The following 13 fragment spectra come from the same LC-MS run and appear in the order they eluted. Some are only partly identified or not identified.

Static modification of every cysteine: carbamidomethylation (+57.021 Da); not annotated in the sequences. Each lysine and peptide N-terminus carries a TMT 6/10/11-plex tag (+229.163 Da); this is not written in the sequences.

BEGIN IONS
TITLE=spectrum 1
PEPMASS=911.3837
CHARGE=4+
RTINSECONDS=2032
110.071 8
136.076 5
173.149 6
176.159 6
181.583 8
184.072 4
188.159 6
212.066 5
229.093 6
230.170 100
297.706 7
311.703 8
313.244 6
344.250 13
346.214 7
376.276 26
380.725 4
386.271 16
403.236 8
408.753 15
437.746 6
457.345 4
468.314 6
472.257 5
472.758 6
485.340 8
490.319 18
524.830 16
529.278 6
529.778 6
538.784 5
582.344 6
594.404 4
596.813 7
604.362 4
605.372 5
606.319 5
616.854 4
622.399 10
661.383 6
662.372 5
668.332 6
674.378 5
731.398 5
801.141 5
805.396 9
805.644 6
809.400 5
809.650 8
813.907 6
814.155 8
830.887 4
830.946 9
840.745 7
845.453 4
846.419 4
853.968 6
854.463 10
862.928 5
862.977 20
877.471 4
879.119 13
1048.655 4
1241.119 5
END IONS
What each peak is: 376.276: y1, 1048.655: y5, 524.830: y5^2, 582.344: y6^2, 386.271: b1, 485.340: b2, 622.399: b3, 311.703: b3^2, 616.854: y7-H3PO4^2, 468.314: b2-NH3, 605.372: b3-NH3, 346.214: b4-H3PO4^2, 403.236: b5-H3PO4^2, 457.345: a2, 594.404: a3, 110.071: imm(H), 136.076: imm(Y), 230.170: tag ion
Likeliest peptide: RVHS(+79.97)NSS(+79.97)NY(+79.97)NNNNNNNS(+79.97)DSNNKK - 30% or RVHS(+79.97)NS(+79.97)S(+79.97)NYNNNNNNNS(+79.97)DSNNKK - 25% or RVHS(+79.97)NS(+79.97)SNY(+79.97)NNNNNNNS(+79.97)DSNNKK - 20% or RVHS(+79.97)NS(+79.97)S(+79.97)NY(+79.97)NNNNNNNSDSNNKK - 10%
The site of the modification is ambiguous.

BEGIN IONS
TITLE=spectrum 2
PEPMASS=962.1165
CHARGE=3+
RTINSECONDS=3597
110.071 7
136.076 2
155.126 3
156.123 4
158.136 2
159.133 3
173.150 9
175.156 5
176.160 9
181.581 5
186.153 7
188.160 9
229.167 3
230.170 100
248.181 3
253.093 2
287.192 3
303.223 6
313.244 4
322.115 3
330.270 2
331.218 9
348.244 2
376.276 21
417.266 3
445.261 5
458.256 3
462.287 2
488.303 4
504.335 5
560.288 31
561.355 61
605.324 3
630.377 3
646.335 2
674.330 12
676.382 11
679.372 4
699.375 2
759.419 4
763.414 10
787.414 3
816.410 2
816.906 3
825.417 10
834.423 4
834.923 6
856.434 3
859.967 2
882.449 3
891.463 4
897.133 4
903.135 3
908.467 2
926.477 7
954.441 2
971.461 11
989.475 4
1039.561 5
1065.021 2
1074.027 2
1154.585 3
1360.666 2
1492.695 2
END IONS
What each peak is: 376.276: y1, 504.335: y2, 561.355: y3, 676.382: y4, 763.414: y5, 331.218: b1, 445.261: b2, 560.288: b3, 674.330: b4, 787.414: b5, 989.475: b7, 856.434: b6-H2O, 971.461: b7-H2O, 834.423: b11-H3PO4^2, 303.223: a1, 417.266: a2, 646.335: a4, 759.419: a5, 253.093: HD internal, 110.071: imm(H), 136.076: imm(Y), 230.170: tag ion, 834.923: b11-H3PO4^2 M+1
Likeliest peptide: TNDNLSDKS(+79.97)HDIY(+79.97)SN(+0.98)GQK - 90%

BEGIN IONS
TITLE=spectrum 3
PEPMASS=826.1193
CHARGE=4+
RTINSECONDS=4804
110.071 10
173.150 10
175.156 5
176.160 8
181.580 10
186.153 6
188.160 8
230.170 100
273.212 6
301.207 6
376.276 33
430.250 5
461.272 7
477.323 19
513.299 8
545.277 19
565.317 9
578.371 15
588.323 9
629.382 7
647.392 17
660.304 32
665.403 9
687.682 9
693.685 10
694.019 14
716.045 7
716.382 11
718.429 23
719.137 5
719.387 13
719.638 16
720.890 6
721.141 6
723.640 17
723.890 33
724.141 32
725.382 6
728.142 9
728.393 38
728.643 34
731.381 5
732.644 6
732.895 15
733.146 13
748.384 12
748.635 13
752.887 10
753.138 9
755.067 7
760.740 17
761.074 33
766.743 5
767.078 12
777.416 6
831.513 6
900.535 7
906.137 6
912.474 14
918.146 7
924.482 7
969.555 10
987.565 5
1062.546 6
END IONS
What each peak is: 376.276: y1, 477.323: y2, 578.371: y3, 301.207: b1, 430.250: b2, 545.277: b3, 660.304: b4, 513.299: b7^3, 647.392: y4-H3PO4, 718.429: y5-H3PO4, 831.513: y6-H3PO4, 273.212: a1, 969.555: KKSS(+79.97) internal, 230.170: tag ion
Likeliest peptide: AEDDYKKSS(+79.97)S(+79.97)CSS(+79.97)LAS(+79.97)TTK - 5% or AEDDYKKSSS(+79.97)CS(+79.97)S(+79.97)LAS(+79.97)TTK - 5% or AEDDYKKS(+79.97)S(+79.97)S(+79.97)CSSLAS(+79.97)TTK - 5% or AEDDYKKS(+79.97)S(+79.97)SCSS(+79.97)LAS(+79.97)TTK - 5%
The site of the modification is ambiguous.

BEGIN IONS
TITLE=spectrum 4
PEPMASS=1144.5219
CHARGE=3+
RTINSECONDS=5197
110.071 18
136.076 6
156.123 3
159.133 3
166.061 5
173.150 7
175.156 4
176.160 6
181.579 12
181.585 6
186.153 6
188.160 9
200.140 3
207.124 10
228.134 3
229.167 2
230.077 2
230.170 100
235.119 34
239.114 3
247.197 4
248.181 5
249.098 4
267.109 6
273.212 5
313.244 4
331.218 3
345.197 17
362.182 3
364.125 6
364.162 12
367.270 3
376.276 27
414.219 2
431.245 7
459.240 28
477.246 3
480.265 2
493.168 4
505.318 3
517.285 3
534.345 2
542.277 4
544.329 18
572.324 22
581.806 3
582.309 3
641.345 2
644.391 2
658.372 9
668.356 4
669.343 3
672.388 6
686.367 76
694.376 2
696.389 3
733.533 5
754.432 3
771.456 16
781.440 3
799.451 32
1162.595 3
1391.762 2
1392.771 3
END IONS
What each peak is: no assignments
Likeliest peptide: no reliable match

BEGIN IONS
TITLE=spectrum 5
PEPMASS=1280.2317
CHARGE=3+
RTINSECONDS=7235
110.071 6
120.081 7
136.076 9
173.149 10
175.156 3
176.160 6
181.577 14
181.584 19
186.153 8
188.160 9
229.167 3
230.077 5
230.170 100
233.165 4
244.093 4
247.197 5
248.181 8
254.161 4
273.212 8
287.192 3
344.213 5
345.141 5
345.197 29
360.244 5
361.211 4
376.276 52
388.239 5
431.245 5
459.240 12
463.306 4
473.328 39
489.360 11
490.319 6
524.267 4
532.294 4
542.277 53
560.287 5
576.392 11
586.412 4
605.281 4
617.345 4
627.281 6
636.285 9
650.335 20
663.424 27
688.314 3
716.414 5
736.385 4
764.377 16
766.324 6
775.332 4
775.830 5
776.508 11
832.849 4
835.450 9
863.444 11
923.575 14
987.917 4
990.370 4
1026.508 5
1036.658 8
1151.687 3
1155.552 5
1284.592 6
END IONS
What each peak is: 376.276: y1, 489.360: y2, 576.392: y3, 663.424: y4, 776.508: y5, 923.575: y6, 1036.658: y7, 1151.687: y8, 345.197: b1, 459.240: b2, 560.287: b3, 542.277: b3-H2O, 636.285: b9-H3PO4^2, 775.332: b11-H3PO4^2, 431.245: a2, 532.294: a3, 345.141: TQD internal, 120.081: imm(F), 136.076: imm(Y), 230.170: tag ion, 775.830: b11-H3PO4^2 M+1
Likeliest peptide: DNTPRS(+79.97)CNDYN(+0.98)NVNDS(+79.97)SNTQDIFISSLK selected as M+1 - 30% or DNT(+79.97)PRSCNDYNNVNDS(+79.97)SNTQDIFISSLK selected as M+2 - 10% or DNT(+79.97)PRSCNDYNNVNDSS(+79.97)NTQDIFISSLK selected as M+2 - 10% or DNT(+79.97)PRSCNDY(+79.97)NNVNDSSNTQDIFISSLK selected as M+2 - 5%

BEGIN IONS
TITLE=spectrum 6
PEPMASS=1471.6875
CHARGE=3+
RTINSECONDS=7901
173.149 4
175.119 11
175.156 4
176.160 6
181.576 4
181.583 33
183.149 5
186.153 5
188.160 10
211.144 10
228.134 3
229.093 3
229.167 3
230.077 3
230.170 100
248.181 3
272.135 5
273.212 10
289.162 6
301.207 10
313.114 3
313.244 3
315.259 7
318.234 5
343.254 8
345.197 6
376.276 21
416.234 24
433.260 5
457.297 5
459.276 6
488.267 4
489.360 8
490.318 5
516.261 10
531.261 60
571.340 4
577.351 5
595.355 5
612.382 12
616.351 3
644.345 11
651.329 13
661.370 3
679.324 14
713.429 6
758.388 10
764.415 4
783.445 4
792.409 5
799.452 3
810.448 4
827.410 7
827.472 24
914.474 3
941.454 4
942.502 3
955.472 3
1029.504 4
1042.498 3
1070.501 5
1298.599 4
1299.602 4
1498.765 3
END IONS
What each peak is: 175.119: y1, 289.162: y2, 612.382: y5, 713.429: y6, 827.472: y7, 942.502: y8, 1498.765: y13, 301.207: b1, 416.234: b2, 531.261: b3, 644.345: b4, 758.388: b5, 272.135: y2-NH3, 595.355: y5-NH3, 810.448: y7-NH3, 827.410: b6-H3PO4, 941.454: b7-H3PO4, 1070.501: b8-H3PO4, 1298.599: b10-H3PO4, 273.212: a1, 616.351: a4, 230.170: tag ion, 1299.602: b10-H3PO4 M+1
Likeliest peptide: ADDLNS(+79.97)NELDNTLS(+79.97)VSKTFDDNNNLTDNTPLINR selected as M+2 - 25% or ADDLNS(+79.97)NELDNTLSVS(+79.97)KTFDDNNNLTDNTPLINR selected as M+2 - 25% or ADDLNS(+79.97)NELDNT(+79.97)LSVSKTFDDNNNLTDNTPLINR selected as M+2 - 20% or ADDLNS(+79.97)NELDNTLSVSKT(+79.97)FDDNNNLTDNTPLINR selected as M+2 - 15%
The site of the modification is ambiguous.

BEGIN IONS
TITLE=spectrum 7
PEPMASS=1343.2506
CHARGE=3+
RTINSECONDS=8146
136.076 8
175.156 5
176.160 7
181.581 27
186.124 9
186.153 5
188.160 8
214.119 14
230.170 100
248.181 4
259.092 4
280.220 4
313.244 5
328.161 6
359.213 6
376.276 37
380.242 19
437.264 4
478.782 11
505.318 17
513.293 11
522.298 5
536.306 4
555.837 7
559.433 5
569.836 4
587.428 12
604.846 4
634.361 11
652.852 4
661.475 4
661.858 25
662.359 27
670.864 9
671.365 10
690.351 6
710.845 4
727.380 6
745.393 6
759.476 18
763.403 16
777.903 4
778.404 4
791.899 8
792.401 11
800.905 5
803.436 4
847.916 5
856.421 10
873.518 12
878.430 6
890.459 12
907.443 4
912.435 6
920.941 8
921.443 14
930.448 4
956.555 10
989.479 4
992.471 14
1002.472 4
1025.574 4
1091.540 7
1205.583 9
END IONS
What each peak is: 376.276: y1, 505.318: y2, 634.361: y3, 763.403: y4, 878.430: y5, 992.471: y6, 1091.540: y7, 1205.583: y8, 587.428: b1, 759.476: b3, 380.242: b3^2, 873.518: b4, 437.264: b4^2, 745.393: y4-H2O, 956.555: b5-H3PO4, 478.782: b5-H3PO4^2, 522.298: b6-H3PO4^2, 559.433: a1, 328.161: NVN internal, 136.076: imm(Y), 230.170: tag ion
Likeliest peptide: KGDNT(+79.97)SLS(+79.97)DMEEEY(+79.97)VNVNVNVNDEEEK - 70% or KGDNT(+79.97)S(+79.97)LS(+79.97)DMEEEYVNVNVNVNDEEEK - 15% or KGDNTS(+79.97)LS(+79.97)DMEEEY(+79.97)VNVNVNVNDEEEK - 5% or KGDNT(+79.97)S(+79.97)LSDMEEEY(+79.97)VNVNVNVNDEEEK - 5%
The site of the modification is ambiguous.

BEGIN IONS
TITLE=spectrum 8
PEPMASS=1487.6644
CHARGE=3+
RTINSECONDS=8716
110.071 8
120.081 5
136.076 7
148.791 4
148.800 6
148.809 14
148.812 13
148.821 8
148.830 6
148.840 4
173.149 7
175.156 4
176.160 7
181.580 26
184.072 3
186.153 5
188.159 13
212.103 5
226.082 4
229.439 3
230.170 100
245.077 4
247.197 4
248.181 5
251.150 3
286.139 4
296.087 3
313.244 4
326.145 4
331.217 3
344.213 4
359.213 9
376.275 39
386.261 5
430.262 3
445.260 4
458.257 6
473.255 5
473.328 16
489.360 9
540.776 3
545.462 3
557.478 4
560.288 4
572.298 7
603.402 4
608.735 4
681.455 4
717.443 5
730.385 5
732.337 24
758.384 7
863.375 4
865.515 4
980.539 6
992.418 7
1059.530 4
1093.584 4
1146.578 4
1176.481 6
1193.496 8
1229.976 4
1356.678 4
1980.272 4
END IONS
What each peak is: 376.275: y1, 489.360: y2, 603.402: y3, 717.443: y4, 1093.584: y7, 359.213: b1, 473.255: b2, 560.288: b3, 732.337: b5, 863.375: b6, 992.418: b7, 1193.496: b9, 331.217: a1, 445.260: a2, 286.139: GEV internal, 326.145: PNN internal, 110.071: imm(H), 120.081: imm(F), 136.076: imm(Y), 230.170: tag ion
Likeliest peptide: ENSGDMENSLVEYT(+79.97)PNNSVFGEVQS(+79.97)IHNDFNNIK selected as M+1 - 25% or ENSGDMENSLVEYT(+79.97)PNNS(+79.97)VFGEVQSIHNDFNNIK selected as M+1 - 20% or ENSGDMENSLVEY(+79.97)T(+79.97)PNNSVFGEVQSIHNDFNNIK selected as M+1 - 10% or ENSGDMENSLVEYTPNNS(+79.97)VFGEVQS(+79.97)IHNDFNNIK selected as M+1 - 10%
The site of the modification is ambiguous.

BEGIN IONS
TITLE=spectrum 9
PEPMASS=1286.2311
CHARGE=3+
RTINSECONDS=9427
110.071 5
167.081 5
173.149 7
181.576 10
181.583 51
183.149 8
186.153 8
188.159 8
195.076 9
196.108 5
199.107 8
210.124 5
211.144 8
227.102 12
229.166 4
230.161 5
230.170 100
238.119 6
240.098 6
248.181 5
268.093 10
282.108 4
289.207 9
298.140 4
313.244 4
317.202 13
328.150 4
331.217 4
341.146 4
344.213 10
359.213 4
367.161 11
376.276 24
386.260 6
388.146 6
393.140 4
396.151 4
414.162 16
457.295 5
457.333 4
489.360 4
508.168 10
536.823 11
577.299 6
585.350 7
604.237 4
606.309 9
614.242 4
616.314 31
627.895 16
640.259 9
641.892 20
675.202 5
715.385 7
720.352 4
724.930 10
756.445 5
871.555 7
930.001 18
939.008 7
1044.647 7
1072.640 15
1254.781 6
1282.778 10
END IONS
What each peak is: 376.276: y1, 331.217: y3^2, 871.555: y5, 756.445: y11^2, 344.213: b1, 606.309: b3, 720.352: b4, 230.170: tag ion
Likeliest peptide: NFDNLS(+79.97)NS(+79.97)NS(+79.97)QIT(+79.97)EMTNEQGVIPLREK - 20% or NFDNLS(+79.97)NS(+79.97)NS(+79.97)QITEMT(+79.97)NEQGVIPLREK - 20% or NFDNLS(+79.97)NSNS(+79.97)QIT(+79.97)EMT(+79.97)NEQGVIPLREK - 15% or NFDNLS(+79.97)NS(+79.97)NSQIT(+79.97)EMT(+79.97)NEQGVIPLREK - 15%
The site of the modification is ambiguous.

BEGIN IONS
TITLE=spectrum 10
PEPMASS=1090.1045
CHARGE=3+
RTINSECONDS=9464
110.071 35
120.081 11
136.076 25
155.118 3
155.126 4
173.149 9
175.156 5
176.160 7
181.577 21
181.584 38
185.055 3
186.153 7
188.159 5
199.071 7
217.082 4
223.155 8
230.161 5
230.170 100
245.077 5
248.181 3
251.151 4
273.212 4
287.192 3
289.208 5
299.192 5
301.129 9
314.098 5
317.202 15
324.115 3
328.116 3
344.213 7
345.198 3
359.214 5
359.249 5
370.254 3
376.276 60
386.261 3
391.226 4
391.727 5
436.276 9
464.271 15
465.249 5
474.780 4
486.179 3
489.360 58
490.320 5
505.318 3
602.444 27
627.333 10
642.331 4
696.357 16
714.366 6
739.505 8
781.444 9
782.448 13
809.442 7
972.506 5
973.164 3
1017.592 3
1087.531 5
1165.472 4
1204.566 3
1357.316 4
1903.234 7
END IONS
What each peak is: 376.276: y1, 489.360: y2, 602.444: y3, 739.505: y4, 370.254: y4^2, 1017.592: y6, 317.202: b1, 464.271: b2, 627.333: b3, 359.249: y1-NH3, 696.357: b4-H3PO4, 809.442: b5-H3PO4, 972.506: b6-H3PO4, 1087.531: b7-H3PO4, 289.208: a1, 436.276: a2, 217.082: DE-CO internal, 223.155: HI-CO internal, 245.077: DE internal, 251.151: HI internal, 301.129: YH internal, 110.071: imm(H), 120.081: imm(F), 136.076: imm(Y), 230.170: tag ion
Likeliest peptide: SFYS(+79.97)IYDDT(+79.97)DEDEDS(+79.97)DYHILK - 80% or SFYS(+79.97)IYDDTDEDEDS(+79.97)DY(+79.97)HILK - 5%
The site of the modification is ambiguous.

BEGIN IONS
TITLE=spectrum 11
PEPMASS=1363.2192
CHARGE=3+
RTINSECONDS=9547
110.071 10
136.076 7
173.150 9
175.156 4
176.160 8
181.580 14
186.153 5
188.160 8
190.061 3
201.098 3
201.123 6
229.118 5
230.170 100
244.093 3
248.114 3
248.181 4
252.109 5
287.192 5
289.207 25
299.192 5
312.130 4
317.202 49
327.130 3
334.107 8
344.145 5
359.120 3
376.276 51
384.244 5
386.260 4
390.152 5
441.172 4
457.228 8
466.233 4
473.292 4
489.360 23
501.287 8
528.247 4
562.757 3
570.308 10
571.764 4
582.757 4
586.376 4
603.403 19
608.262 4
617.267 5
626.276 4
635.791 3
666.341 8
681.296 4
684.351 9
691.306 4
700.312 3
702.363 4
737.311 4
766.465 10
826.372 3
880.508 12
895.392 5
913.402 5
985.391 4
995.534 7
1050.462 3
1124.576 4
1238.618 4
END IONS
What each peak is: 376.276: y1, 489.360: y2, 603.403: y3, 766.465: y4, 880.508: y5, 995.534: y6, 1124.576: y7, 1238.618: y8, 317.202: b1, 501.287: b3, 702.363: b5, 586.376: y3-NH3, 570.308: b4-H2O, 684.351: b5-H2O, 289.207: a1, 386.260: a2, 473.292: a3, 201.123: DL-CO internal, 229.118: DL internal, 244.093: NE internal, 252.109: HN internal, 344.145: IDD internal, 359.120: NED internal, 457.228: DLID internal, 110.071: imm(H), 136.076: imm(Y), 230.170: tag ion
Likeliest peptide: SPSSNCS(+79.97)HNS(+79.97)QEYS(+79.97)MDLIDDLNEDNYNLK - 20% or SPSSNCS(+79.97)HNSQEY(+79.97)S(+79.97)MDLIDDLNEDNYNLK - 20% or SPSSNCS(+79.97)HNS(+79.97)QEY(+79.97)SMDLIDDLNEDNYNLK - 15% or SPSSNCSHNS(+79.97)QEY(+79.97)S(+79.97)MDLIDDLNEDNYNLK - 5%
The site of the modification is ambiguous.

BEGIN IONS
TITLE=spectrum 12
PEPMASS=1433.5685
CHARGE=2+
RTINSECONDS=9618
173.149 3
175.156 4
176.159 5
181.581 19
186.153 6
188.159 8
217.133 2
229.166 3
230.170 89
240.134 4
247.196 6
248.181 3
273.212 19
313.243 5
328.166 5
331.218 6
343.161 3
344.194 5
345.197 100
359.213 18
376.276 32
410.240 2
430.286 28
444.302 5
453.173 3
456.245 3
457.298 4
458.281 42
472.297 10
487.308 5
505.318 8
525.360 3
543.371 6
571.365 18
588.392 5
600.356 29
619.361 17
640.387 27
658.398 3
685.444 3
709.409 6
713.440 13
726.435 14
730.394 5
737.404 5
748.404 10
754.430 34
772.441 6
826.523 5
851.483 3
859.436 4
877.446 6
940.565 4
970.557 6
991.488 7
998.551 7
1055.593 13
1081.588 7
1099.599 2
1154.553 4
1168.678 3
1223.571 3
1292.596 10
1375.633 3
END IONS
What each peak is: 376.276: y1, 505.318: y2, 619.361: y3, 748.404: y4, 877.446: y5, 991.488: y6, 1154.553: y7, 345.197: b1, 458.281: b2, 571.365: b3, 658.398: b4, 772.441: b5, 487.308: y2-H2O, 730.394: y4-H2O, 859.436: y5-H2O, 1223.571: y8-H3PO4, 640.387: b4-H2O, 754.430: b5-H2O, 851.483: b6-H2O, 998.551: b7-H2O, 1099.599: b8-H3PO4, 430.286: a2, 543.371: a3, 230.170: tag ion
Likeliest peptide: DILSNPFT(+79.97)T(+79.97)S(+79.97)S(+79.97)YNEENEK - 55% or DILS(+79.97)NPFTT(+79.97)S(+79.97)S(+79.97)YNEENEK - 10%
The site of the modification is ambiguous.

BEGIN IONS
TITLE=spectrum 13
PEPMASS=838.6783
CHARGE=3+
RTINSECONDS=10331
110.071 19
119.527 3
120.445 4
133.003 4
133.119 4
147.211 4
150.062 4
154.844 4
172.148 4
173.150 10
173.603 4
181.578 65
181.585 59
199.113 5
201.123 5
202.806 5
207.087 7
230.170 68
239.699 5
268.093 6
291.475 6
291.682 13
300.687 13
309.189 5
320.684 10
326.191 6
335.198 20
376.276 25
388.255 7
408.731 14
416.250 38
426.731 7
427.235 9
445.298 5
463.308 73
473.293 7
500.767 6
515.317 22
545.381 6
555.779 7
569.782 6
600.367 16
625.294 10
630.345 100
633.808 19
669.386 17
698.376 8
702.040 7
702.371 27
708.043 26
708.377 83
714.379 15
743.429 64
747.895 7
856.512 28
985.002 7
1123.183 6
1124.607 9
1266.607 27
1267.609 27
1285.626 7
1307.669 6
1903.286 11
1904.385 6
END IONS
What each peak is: 376.276: y1, 463.308: y2, 600.367: y3, 300.687: y3^2, 416.250: b1, 515.317: b2, 630.345: b3, 743.429: b4, 856.512: b5, 445.298: y2-H2O, 291.682: y3-H2O^2, 669.386: y4-H3PO4, 335.198: y4-H3PO4^2, 408.731: y5-H3PO4^2, 388.255: a1, 110.071: imm(H), 230.170: tag ion
Likeliest peptide: WVDLLS(+79.97)S(+79.97)ES(+79.97)NFS(+79.97)HSK - 90%

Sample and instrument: Sample organism: Plasmodium falciparum 3D7. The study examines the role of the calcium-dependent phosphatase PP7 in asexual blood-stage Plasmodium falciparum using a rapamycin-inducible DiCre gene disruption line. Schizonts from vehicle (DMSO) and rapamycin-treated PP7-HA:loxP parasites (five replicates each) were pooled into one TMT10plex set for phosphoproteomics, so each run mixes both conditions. Sample conditions: strain: 3D7 DiCre PP7-HA:loxP; material: schizonts (saponin-lysed parasite pellet); medium: RPMI 1640 with Albumax II in human erythrocytes; extract: SMOAC phosphopeptide enrichment, basic reversed-phase fractionation; tmt channels: vehicle (DMSO) vs rapamycin-induced PP7 disruption, 5 each; fraction: fraction 4. The digest was prepared with trypsin. Fragmentation: HCD; instrument: Orbitrap Eclipse.